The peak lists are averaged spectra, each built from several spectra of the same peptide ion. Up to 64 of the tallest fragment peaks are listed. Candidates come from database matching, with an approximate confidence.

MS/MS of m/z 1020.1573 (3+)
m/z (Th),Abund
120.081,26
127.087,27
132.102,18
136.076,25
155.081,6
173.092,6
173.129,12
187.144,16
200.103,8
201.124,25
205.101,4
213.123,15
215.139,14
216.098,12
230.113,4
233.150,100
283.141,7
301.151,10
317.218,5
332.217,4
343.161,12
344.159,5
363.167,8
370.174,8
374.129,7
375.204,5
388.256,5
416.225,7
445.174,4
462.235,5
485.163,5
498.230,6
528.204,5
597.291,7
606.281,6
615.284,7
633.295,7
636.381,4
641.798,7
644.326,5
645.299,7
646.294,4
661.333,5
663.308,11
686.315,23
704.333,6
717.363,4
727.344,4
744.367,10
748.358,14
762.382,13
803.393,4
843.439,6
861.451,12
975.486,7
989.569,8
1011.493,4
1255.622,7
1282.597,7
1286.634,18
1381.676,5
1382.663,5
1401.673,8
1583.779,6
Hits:
- TMFDRPTFSAGAVYIDPDVNISGTSPSGR: 0.90
Modifications: none
Molecular formula: C133H204N36O45S
Fragment annotation:
mz,ion
120.081,imm(F)
136.076,imm(Y)
200.103,y4-NH3 2+
205.101,a2
216.098,int(SAG)
343.161,int(GTSP)
344.159,int(GTSP) M+1
363.167,int(FSAG)
416.225,y4
597.291,b11-H2O 2+
606.281,b11 2+
633.295,b5-H2O
641.798,b12 2+
644.326,y7-NH3
661.333,y7
748.358,b6
843.439,y9-H2O
861.451,y9
975.486,y10
1282.597,b12
1286.634,y13
1381.676,b13
1382.663,b13 M+1
1401.673,y14

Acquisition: The origin of the sample is Escherichia coli. Note that fragmentation was by HCD.